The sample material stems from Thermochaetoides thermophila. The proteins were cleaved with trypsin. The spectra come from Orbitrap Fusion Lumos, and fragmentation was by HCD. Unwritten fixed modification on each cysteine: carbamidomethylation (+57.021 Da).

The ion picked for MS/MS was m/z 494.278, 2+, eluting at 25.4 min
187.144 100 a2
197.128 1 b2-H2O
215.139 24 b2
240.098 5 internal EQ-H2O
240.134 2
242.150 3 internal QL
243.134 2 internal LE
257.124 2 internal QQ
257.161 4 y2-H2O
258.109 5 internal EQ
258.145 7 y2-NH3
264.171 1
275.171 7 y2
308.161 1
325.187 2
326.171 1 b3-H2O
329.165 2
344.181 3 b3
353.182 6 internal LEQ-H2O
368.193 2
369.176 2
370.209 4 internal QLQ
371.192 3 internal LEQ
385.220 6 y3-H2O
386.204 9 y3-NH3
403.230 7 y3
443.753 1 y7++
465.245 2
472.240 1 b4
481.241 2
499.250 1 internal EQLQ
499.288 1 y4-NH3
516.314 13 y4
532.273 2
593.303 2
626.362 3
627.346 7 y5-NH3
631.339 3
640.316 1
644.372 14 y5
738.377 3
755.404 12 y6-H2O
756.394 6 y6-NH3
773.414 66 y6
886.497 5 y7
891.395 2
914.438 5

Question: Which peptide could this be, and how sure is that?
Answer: TLEQLQQK
Confidence: 0.99

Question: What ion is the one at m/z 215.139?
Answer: The identity of the m/z 215.139 peak is b2: the first 2 residues (TL), charge 1+.

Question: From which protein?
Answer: E3 ubiquitin-protein ligase RSP5 (RSP5, G0S9J5, Chaetomium thermophilum), residues 799 to 806.

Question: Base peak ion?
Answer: The ion at m/z 187.144 is a2, corresponding to the first 2 residues (TL), charge 1+, minus CO.